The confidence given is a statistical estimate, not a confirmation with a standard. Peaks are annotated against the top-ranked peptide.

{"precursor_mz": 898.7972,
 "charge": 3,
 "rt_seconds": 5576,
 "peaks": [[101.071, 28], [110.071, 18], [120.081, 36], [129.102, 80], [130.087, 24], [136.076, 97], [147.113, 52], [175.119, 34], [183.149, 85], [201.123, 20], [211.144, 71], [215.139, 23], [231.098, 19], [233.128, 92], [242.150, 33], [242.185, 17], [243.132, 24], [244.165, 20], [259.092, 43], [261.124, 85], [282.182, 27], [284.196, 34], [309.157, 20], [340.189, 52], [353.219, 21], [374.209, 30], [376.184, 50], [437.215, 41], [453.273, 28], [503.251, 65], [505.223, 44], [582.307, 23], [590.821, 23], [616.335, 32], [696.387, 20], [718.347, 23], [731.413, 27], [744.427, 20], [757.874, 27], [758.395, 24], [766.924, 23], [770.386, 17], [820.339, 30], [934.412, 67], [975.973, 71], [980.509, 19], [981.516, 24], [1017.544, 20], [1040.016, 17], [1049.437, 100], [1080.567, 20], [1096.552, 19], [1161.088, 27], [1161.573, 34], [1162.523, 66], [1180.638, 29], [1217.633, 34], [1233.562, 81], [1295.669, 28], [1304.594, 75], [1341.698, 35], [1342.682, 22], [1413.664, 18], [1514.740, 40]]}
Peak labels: y1 +K 147.113; y3 +ND 376.184; y4 +E 505.223; y6 +NV 718.347; y8 +SE 934.412; y9 +D 1049.437; y10 +I 1162.523; y11 +A 1233.562; y12 +A 1304.594; y14 +PL 1514.740; y14++ 757.874; y18++ 975.973; y19++ +K 1040.016; y20++ +I 1096.552; y21++ +E 1161.088; y22++ +L 1217.633; b2 +YP 261.124; b3 +L 374.209; b4 +E 503.251; b5 +I 616.335; b6 +K 744.427; b10 1180.638; b10++ 590.821; b13++ +PLA 731.413; b14++ +A 766.924; y1-H2O 129.102; y1-NH3 130.087; b10-NH3++ 582.307; b18-NH3++ 980.509; a2 233.128; int(PL-CO) 183.149; int(PL) 211.144; int(LE-CO) 215.139; int(IK) 242.185; int(LE) 243.132; int(PLA) 282.182; int(PPN) 309.157; int(PLE) 340.189; int(PLAA) 353.219; int(PPNQ) 437.215; int(PLEI) 453.273; imm(Q) 101.071; imm(Y) 136.076
Peptide call: YPLEIKPPNQPLAAIDSENVENDK (99%)
Mods: none | Precursor mass error: +5.5 ppm | Intensity explained: 78% | Bond coverage: 15 of 23 | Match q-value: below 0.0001 | Neutral mass: 2693.370 Da | Order taken from the database: Y1-P2, P7-Q10, P11-L12, S17-E18, N19-V20, N22-D23

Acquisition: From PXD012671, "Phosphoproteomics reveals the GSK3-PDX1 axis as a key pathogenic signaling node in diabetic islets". Species in the dataset: Homo sapiens and Mus musculus. Sample details: material: pancreatic islets. Digestion enzyme: trypsin. Fragmentation: HCD; instrument: Q Exactive.